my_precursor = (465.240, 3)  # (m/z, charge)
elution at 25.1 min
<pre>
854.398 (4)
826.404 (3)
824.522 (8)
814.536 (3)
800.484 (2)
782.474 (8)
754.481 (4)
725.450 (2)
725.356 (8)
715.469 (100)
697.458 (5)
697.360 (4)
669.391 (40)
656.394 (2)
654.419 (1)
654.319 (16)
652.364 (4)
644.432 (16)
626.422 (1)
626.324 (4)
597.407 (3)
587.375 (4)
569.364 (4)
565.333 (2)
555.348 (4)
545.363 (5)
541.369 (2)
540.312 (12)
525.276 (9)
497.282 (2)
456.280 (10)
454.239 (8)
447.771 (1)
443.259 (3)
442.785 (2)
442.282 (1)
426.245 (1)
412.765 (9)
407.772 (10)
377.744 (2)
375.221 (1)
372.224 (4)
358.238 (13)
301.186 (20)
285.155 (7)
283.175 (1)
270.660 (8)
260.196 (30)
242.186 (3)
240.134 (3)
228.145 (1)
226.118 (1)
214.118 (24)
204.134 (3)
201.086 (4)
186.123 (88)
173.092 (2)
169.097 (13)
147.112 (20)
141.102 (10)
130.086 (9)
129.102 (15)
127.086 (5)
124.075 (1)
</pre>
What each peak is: y1 at 147.112, y2 at 204.134, y3 at 301.186, y4 at 372.224, y5 at 443.259, y6 at 540.312, y6(2+) at 270.660, b2 at 228.145, b4 at 454.239, b5 at 525.276, b6 at 654.319, b7 at 725.356, b8 at 854.398, y1-H2O at 129.102, y1-NH3 at 130.086, y2-H2O at 186.123, y3-H2O at 283.175, a4 at 426.245, a5 at 497.282, a6 at 626.324, a7 at 697.360, a8 at 826.404, internal APG at 226.118, internal PAA at 240.134
Match: RAPEAEAEPAAPGK (0.99)
Mods: none
Cleavages seen: 11 of 13
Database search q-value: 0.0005

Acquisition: Sample from Marchantia polymorpha. Enzyme: trypsin. MS/MS on Orbitrap Exploris 480, fragmentation by HCD.